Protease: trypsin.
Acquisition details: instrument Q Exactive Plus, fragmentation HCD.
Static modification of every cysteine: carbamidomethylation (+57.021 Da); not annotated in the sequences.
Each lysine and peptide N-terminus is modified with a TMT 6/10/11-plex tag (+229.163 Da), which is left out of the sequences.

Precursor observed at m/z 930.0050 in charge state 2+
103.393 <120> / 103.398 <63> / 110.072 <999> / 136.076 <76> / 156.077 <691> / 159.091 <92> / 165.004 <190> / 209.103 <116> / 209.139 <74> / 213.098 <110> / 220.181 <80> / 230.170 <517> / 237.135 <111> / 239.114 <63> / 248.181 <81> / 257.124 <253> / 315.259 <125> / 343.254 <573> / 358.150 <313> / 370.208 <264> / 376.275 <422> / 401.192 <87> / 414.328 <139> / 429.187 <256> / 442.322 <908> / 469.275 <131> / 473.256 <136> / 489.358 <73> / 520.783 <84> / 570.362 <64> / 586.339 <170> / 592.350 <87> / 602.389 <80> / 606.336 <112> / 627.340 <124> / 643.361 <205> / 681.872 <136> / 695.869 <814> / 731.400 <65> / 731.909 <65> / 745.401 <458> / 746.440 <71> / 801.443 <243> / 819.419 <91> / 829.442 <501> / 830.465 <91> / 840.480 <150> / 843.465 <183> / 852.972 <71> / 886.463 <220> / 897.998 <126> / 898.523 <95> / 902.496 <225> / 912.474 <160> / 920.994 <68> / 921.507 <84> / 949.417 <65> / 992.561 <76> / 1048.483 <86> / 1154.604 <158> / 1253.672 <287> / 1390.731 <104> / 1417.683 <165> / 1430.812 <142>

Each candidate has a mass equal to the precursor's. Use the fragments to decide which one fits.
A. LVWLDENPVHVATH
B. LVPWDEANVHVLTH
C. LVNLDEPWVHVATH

LVPWDEANVHVLTH, option B. b and y ions that find a matching peak: 5 for A, 14 for B and 5 for C.

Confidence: almost certain, 99%
Peak labels: 156.077 -> y1, 257.124 -> y2, 370.208 -> y3, 469.275 -> y4, 606.336 -> y5, 1417.683 -> y12, 343.254 -> b1, 442.322 -> b2, 840.480 -> b5, 1154.604 -> b8, 1253.672 -> b9, 1390.731 -> b10, 695.869 -> b10(2+), 745.401 -> b11(2+), 239.114 -> y2-18, 801.443 -> y7-18, 843.465 -> b13-18(2+), 315.259 -> a1, 414.328 -> a2, 920.994 -> precursor-18(2+), 209.139 -> internal-VH-28, 237.135 -> internal-VH, 110.072 -> imm(H), 159.091 -> imm(W), 230.170 -> intact tag